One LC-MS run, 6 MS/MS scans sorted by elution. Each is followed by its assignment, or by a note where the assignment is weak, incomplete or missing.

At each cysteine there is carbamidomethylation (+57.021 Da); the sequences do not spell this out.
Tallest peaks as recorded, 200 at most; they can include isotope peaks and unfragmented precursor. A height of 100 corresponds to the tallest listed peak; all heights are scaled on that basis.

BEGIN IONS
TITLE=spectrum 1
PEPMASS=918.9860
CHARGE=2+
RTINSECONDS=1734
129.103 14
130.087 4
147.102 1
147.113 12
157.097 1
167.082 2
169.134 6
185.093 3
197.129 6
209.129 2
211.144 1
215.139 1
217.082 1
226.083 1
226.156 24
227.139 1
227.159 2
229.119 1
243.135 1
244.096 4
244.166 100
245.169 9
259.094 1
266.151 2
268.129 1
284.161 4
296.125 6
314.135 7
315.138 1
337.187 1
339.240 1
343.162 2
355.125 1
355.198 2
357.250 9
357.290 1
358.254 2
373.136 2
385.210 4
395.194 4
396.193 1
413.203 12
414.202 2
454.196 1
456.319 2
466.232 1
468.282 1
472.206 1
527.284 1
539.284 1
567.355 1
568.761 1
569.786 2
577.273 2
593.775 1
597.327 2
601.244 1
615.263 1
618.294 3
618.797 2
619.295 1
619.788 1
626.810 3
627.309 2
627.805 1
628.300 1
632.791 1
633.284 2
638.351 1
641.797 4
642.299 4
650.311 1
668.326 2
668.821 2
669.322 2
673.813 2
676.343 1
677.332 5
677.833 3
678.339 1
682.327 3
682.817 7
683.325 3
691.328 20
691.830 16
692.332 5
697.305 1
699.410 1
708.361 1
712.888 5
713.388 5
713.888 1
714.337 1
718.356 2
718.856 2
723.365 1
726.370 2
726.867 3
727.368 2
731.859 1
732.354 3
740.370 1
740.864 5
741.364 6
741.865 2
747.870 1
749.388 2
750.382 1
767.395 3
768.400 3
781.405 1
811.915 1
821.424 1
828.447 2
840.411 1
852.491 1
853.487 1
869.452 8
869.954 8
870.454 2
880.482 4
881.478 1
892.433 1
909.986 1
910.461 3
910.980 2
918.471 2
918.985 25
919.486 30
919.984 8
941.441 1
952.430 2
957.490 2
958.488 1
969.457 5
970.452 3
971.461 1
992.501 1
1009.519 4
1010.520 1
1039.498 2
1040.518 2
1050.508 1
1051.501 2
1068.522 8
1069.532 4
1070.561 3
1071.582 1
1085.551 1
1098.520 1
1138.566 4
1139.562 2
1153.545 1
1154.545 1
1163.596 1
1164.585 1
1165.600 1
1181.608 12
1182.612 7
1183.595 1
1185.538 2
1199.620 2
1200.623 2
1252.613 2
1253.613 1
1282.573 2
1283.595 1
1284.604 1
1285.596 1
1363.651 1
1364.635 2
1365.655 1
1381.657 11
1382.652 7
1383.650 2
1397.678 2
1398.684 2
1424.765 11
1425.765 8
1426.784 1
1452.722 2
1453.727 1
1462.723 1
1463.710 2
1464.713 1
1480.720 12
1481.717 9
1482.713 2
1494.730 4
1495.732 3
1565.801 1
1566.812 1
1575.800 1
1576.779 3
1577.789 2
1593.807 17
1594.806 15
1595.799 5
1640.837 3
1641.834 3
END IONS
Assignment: VPSEPKELEENEVIPK [confident, 99%]
Error: +3.1 ppm
Share of listed intensity explained: 83%
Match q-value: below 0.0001
Protein match: Syndecan-4 (Sdc4, O35988)
Precursor neutral mass: 1835.957 Da
Fragment matches:
129.103: y1-H2O
130.087: y1-NH3
147.113: y1
157.097: int(PS-CO)
167.082: int(PS-H2O)
169.134: a2
185.093: int(PS)
197.129: b2
211.144: int(IP)
215.139: int(EL-CO)
217.082: int(SE)
226.156: y2-H2O
227.139: y2-NH3
227.159: y2-H2O iso1
229.119: int(EV)
243.135: int(EL)
244.166: y2
245.169: y2 iso1
259.094: int(EE)
266.151: b3-H2O
284.161: b3
296.125: int(PSE-H2O)
314.135: int(PSE)
315.138: int(PSE) iso1
337.187: int(EPK-H2O)
339.240: y3-H2O
343.162: int(NEV)
355.125: int(EEN-H2O)
355.198: int(EPK)
357.250: y3
358.254: y3 iso1
373.136: int(EEN)
385.210: a4
395.194: b4-H2O
413.203: b4
456.319: y4
468.282: int(PKEL)
472.206: int(ENEV)
539.284: int(PSEPK)
567.355: y5-H2O
569.786: b10^2
597.327: int(PKELE)
618.294: b11-NH3^2
618.797: b11-NH3^2 iso1
619.295: b11-NH3^2 iso2
626.810: b11^2
627.309: b11^2 iso1
627.805: b11^2 iso2
638.351: b6
668.326: int(PSEPKE)
682.327: b12-H2O^2
682.817: b12-NH3^2
683.325: b12-NH3^2 iso1
691.328: b12^2
691.830: b12^2 iso1
692.332: b12^2 iso2
699.410: y6
712.888: y12^2
713.388: y12^2 iso1
713.888: y12^2 iso2
726.370: int(PKELEE)
727.368: int(PKELEE) iso1
731.859: b13-H2O^2
732.354: b13-NH3^2
740.864: b13^2
741.364: b13^2 iso1
741.865: b13^2 iso2
749.388: b7-H2O
767.395: b7
768.400: b7 iso1
811.915: y14-H2O^2
828.447: y7
852.491: a8
853.487: a8 iso1
869.452: y15^2
869.954: y15^2 iso1
870.454: y15^2 iso2
880.482: b8
881.478: b8 iso1
909.986: prec-H2O^2
918.985: prec^2
919.486: prec^2 iso1
919.984: prec^2 iso2
957.490: y8
958.488: y8 iso1
992.501: b9-NH3
1009.519: b9
1010.520: b9 iso1
1138.566: b10
1139.562: b10 iso1
1181.608: y10-H2O
1182.612: y10-H2O iso1
1199.620: y10
1200.623: y10 iso1
1252.613: b11
1253.613: b11 iso1
1363.651: b12-H2O
1364.635: b12-NH3
1381.657: b12
1382.652: b12 iso1
1383.650: b12 iso2
1424.765: y12
1425.765: y12 iso1
1452.722: a13
1453.727: a13 iso1
1480.720: b13
1481.717: b13 iso1
1482.713: b13 iso2
1565.801: a14
1575.800: b14-H2O
1576.779: b14-NH3
1577.789: b14-NH3 iso1
1593.807: b14
1594.806: b14 iso1
1595.799: b14 iso2
1640.837: y14
1641.834: y14 iso1

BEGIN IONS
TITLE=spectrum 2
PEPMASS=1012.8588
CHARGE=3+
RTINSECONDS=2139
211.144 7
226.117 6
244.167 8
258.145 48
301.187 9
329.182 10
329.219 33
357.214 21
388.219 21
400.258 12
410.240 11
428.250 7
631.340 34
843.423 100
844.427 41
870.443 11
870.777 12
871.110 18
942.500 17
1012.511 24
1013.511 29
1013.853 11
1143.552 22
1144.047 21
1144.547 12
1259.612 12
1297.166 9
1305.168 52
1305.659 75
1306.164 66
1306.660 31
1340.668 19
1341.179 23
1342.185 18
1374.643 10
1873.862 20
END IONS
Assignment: SLGVAPLLGNNKPDASKDSTEVPDGSVSGPK [probable, 90%]
Error: +4.4 ppm
Share of listed intensity explained: 81%
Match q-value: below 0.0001
Protein match: Transport and Golgi organization protein 1 homolog (Mia3, Q8BI84)
Precursor neutral mass: 3035.555 Da
Fragment matches:
211.144: int(PL)
244.167: y2
258.145: b3
301.187: y3
329.219: a4
357.214: b4
388.219: y4
400.258: a5
410.240: b5-H2O
428.250: b5
631.340: y7
843.423: y9
844.427: y9 iso1
942.500: y10
1143.552: y23^2
1144.047: y23^2 iso1
1144.547: y23^2 iso2
1259.612: y13
1305.168: y26^2
1305.659: y26^2 iso1
1306.164: y26^2 iso2
1306.660: y26^2 iso3
1340.668: y27^2
1341.179: y27^2 iso1
1374.643: y14

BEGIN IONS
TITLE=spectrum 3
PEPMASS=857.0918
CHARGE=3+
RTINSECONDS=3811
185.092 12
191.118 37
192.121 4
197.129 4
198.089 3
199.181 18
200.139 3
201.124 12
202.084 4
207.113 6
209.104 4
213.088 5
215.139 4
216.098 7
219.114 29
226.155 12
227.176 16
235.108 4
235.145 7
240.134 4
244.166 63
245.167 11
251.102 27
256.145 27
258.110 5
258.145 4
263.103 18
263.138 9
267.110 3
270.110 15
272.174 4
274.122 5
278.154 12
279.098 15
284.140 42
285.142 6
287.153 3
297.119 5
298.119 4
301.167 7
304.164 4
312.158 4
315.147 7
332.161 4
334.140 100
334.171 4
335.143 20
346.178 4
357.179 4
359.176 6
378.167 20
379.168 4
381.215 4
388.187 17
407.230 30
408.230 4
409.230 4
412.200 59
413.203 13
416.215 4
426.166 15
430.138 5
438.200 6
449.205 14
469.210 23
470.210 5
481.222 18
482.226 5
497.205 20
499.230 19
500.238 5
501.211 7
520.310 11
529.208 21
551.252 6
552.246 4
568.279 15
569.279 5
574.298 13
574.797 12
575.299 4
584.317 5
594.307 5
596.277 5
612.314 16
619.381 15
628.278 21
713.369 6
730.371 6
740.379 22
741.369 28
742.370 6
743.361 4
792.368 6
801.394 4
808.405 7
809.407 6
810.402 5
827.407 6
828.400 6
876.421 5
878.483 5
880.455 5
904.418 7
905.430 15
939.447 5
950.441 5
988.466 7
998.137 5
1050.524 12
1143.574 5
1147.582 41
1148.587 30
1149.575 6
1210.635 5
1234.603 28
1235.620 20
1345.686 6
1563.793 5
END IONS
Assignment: AFDYVPWQSLQSPGDCVVLYPK [confident, 99%]
Error: +6.9 ppm
Share of listed intensity explained: 56%
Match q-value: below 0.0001
Protein match: Lymphocyte antigen 75 (Ly75, Q60767)
Precursor neutral mass: 2568.254 Da
Fragment matches:
191.118: a2
192.121: a2 iso1
219.114: b2
226.155: y2-H2O
244.166: y2
245.167: y2 iso1
270.110: int(PGD)
334.140: b3
335.143: b3 iso1
359.176: int(CVV)
378.167: int(DYV)
379.168: int(DYV) iso1
407.230: y3
408.230: y3 iso1
412.200: int(PWQ)
413.203: int(PWQ) iso1
416.215: int(SLQS)
426.166: int(FDY)
430.138: int(PGDC)
469.210: a4
470.210: a4 iso1
497.205: b4
499.230: int(PWQS)
500.238: int(PWQS) iso1
520.310: y4
529.208: int(PGDCV)
568.279: a5
569.279: a5 iso1
574.298: y10^2
574.797: y10^2 iso1
575.299: y10^2 iso2
596.277: b5
612.314: int(PWQSL)
619.381: y5
628.278: int(PGDCVV)
740.379: int(PWQSLQ)
878.483: y7
1050.524: y9
1147.582: y10
1148.587: y10 iso1
1234.603: y11

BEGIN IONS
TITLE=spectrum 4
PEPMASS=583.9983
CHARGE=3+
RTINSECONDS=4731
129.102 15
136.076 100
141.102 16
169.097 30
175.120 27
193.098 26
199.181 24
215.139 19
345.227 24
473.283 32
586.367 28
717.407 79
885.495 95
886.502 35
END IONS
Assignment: GYFTLLGLPAMLQAVR [probable, 90%]
Error: +4.8 ppm
Share of listed intensity explained: 93%
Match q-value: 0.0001
Protein match: Isoform A2.1 of Claudin-18 (Cldn18, P56857-3)
Precursor neutral mass: 1748.973 Da
Fragment matches:
136.076: imm Y
141.102: int(PA-CO)
169.097: int(PA)
175.120: y1
193.098: a2
215.139: int(TL)
345.227: y3
473.283: y4
586.367: y5
717.407: y6
885.495: y8
886.502: y8 iso1

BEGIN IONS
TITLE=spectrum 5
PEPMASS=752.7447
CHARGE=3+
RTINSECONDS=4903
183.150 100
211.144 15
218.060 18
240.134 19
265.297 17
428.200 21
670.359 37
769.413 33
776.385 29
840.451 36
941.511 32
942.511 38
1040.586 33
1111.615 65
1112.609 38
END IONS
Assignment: SGLPIGCYLALAVTAVGHSLEK [probable, 90%]
Error: +6.1 ppm
Share of listed intensity explained: 91%
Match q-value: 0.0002
Protein match: Ectopic P granules protein 5 homolog (Epg5, Q80TA9)
Precursor neutral mass: 2255.212 Da
Fragment matches:
183.150: int(LP-CO)
211.144: int(LP)
218.060: int(GC)
240.134: b3-H2O
428.200: int(PIGC)
670.359: y6
769.413: y7
840.451: y8
941.511: y9
942.511: y18-H2O^2
1040.586: y10
1111.615: y11
1112.609: y11 iso1

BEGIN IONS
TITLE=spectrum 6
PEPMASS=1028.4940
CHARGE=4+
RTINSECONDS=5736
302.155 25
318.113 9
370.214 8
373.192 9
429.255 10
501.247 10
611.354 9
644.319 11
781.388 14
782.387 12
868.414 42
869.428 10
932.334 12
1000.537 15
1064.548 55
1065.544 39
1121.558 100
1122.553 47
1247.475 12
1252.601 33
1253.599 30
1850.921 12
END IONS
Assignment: AMVAQPAEQCCGESVQPFLASILEELMGPVSSGFSEVR [possible, 60%]; none of these [possible, 40%]
Precursor neutral mass: 4109.947 Da
Fragment matches:
302.155: b3
373.192: b4
501.247: b5
781.388: y7
782.387: y7 iso1
868.414: y8
1064.548: y10
1065.544: y10 iso1
1121.558: y11
1122.553: y11 iso1
1252.601: y12
1253.599: y12 iso1

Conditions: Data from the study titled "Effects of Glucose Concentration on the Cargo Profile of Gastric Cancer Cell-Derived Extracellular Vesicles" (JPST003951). organism=Mus musculus. EVs isolated from conditioned media of GAN-KP cells; proteins analysed by LC-MS/MS on a Q Exactive and searched against SwissProt Mus musculus. Sample conditions: strain: GAN-KP gastric cancer cells; material: extracellular vesicles from conditioned medium. The proteins were cleaved with trypsin. Recorded on Q Exactive.